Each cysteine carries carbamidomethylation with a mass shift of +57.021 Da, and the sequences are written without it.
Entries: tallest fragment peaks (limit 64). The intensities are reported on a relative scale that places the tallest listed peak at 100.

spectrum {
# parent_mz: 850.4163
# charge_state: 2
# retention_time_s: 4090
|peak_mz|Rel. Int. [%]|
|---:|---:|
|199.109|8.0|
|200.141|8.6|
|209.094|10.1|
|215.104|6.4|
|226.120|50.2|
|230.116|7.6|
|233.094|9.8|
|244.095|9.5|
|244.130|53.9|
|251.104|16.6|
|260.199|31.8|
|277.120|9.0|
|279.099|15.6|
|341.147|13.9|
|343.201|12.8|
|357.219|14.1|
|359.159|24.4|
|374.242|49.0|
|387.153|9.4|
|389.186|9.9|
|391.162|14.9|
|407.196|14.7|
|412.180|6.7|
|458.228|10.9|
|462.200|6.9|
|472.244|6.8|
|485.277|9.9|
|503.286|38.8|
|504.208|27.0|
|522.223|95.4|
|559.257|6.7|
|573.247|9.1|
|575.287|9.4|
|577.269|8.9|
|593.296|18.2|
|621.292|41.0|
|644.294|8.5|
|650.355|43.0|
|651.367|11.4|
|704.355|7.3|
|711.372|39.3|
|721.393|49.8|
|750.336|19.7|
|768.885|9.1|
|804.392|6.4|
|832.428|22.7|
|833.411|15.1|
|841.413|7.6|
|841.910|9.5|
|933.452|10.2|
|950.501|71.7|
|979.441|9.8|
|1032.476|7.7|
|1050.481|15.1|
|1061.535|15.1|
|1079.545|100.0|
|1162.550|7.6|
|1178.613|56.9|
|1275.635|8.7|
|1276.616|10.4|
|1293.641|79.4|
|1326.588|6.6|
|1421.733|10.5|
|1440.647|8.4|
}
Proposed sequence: YDKDVETQAFENLK
Assignment confidence: 0.99
Modifications: none
Formula: C75H114N18O27
Calculated mass: 1698.8101 Da
Error: +4.7 ppm
Matched intensity: 84%
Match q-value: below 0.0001
Protein: Lysosomal thiol reductase IP30 (692888, A0A8R2G8H0)
Protein positions: 216-229
Measured neutral mass: 1698.818 Da
Fragment ions:
ion	m/z
int. DV	215.104
int. TQ	230.116
int. EN	244.095
int. DK	244.130
a2	251.104
y2	260.199
int. FE	277.120
b2	279.099
int. KDV	343.201
y3-17	357.219
int. DKD	359.159
y3	374.242
b3-18	389.186
int. FEN	391.162
b3	407.196
int. DKDV	458.228
int. AFEN	462.200
int. KDVE	472.244
y4-18	485.277
y4	503.286
b4-18	504.208
b4	522.223
a5	593.296
b5	621.292
y5	650.355
y12^2+	711.372
y6	721.393
b6	750.336
y13^2+	768.885
y7-17	832.428
prec-18^2+	841.413
prec-17^2+	841.910
y8	950.501
b8	979.441
b9-18	1032.476
b9	1050.481
y9-18	1061.535
y9	1079.545
y10	1178.613
y11-18	1275.635
y11-17	1276.616
y11	1293.641
b11	1326.588
y12	1421.733
b12	1440.647

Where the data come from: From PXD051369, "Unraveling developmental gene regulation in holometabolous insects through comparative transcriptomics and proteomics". Organism: Bombyx mori. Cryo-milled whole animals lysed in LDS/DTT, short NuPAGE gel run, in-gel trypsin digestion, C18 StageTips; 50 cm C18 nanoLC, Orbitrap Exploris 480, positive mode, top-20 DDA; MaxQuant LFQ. Sample details: material: whole animal; time: egg, freshly laid (white); stage: egg. Proteins were proteolysed with trypsin. Precursors were fragmented using HCD; instrument: Orbitrap Exploris 480.